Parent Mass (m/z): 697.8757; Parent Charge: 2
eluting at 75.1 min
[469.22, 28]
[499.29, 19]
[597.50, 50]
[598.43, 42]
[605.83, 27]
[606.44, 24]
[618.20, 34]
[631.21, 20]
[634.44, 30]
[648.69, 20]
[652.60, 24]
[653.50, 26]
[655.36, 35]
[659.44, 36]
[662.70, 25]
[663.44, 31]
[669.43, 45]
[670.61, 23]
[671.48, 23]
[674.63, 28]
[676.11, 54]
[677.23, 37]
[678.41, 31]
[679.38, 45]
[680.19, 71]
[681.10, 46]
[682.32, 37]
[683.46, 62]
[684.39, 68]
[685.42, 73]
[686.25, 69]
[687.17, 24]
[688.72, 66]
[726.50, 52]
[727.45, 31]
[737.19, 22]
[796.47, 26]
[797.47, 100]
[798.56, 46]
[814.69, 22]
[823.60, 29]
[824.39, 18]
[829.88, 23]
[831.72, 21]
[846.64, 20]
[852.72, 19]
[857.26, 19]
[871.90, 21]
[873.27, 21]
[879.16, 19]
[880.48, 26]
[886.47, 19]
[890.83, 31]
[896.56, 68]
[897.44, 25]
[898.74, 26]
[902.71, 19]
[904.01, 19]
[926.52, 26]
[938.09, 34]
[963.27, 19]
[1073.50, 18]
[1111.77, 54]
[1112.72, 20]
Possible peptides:
1. IAVSQVAEQFFR: 0.99
Molecular formula: C64H99N17O18; Theoretical neutral mass: 1393.7354 Da; Matched intensity: 28%; Bonds covered: 6 of 11; Order not fixed by the main ion series: I1-V3, S4-Q5, F10-R12
Ions assigned:
469.22  y3
499.29  b5
597.50  y4
669.43  b7
670.61  b7 isotope
688.72  precursor-H2O²⁺
726.50  y5
727.45  y5 isotope
797.47  y6
896.56  y7
897.44  y7 isotope
926.52  b9
1111.77  y9
1112.72  y9 isotope

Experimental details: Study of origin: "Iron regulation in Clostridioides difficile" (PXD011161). The sample is from Clostridioides difficile 050-P50-2011. Sample conditions: material: cells (cytoplasmic proteome); genotype: wild type; treatment: low iron; dose: 0.2 µM iron; time: exponential growth phase; medium: Clostridium difficile minimal medium (CDMM). The sample was digested using trypsin. Measured on LTQ Orbitrap Elite (CID). Fragment tolerance: 0.5 m/z.